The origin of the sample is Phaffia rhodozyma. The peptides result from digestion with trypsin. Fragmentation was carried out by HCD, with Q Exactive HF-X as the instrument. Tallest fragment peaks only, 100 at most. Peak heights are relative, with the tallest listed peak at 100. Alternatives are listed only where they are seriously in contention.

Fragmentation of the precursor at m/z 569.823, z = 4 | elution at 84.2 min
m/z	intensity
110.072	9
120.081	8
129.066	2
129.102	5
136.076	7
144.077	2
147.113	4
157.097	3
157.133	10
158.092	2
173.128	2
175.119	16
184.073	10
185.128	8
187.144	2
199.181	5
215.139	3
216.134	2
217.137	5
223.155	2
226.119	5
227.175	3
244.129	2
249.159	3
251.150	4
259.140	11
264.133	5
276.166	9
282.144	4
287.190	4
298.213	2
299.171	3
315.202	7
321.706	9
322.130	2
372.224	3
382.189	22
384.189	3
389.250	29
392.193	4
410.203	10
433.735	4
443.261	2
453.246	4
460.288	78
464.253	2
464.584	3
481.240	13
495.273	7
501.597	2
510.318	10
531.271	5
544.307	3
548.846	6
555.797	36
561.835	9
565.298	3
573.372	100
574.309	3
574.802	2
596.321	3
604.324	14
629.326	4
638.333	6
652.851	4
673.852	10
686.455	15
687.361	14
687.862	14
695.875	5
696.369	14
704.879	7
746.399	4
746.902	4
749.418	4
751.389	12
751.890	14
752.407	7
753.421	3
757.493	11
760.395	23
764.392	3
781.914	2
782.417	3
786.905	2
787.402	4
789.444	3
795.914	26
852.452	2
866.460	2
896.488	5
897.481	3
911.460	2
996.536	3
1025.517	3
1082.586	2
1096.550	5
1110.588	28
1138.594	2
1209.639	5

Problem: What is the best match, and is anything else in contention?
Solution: MLHITRPFNPPSQAILAITR
Confidence in the match: near certain
Alternatives: nothing close

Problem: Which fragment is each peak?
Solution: {"H immonium": 110.072, "F immonium": 120.081, "internal AI-28": 157.133, "y1-17": 158.092, "y1": 175.119, "internal AI": 185.128, "internal IT-28": 187.144, "internal IL-28": 199.181, "internal IT": 215.139, "a2": 217.137, "internal LH-28": 223.155, "internal IL": 227.175, "internal LH": 251.150, "y2-17": 259.140, "internal PPS-18": 264.133, "y2": 276.166, "internal PPS": 282.144, "y5(2+)": 287.190, "internal AIL": 298.213, "y3-17": 372.224, "b3": 382.189, "internal PSQA": 384.189, "y3": 389.250, "internal PPSQ": 410.203, "y4-17": 443.261, "y4": 460.288, "b12(3+)": 464.584, "internal PPSQA": 481.240, "b4": 495.273, "b9(2+)": 555.797, "y5": 573.372, "b5": 596.321, "b10(2+)": 604.324, "b11(2+)": 652.851, "y6": 686.455, "b12-18(2+)": 687.361, "b12-18(2+) isotope": 687.862, "b12(2+)": 696.369, "b13-18(2+)": 751.389, "b13-18(2+) isotope": 751.890, "y7": 757.493, "b13(2+)": 760.395, "b14-18(2+)": 786.905, "b14-17(2+)": 787.402, "b14(2+)": 795.914, "b15(2+)": 852.452, "b8": 996.536, "a9": 1082.586, "b9": 1110.588}

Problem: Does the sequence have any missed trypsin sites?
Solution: Zero missed sites.

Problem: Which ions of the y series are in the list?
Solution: y1, y2, y3, y4, y5, y6 and y7.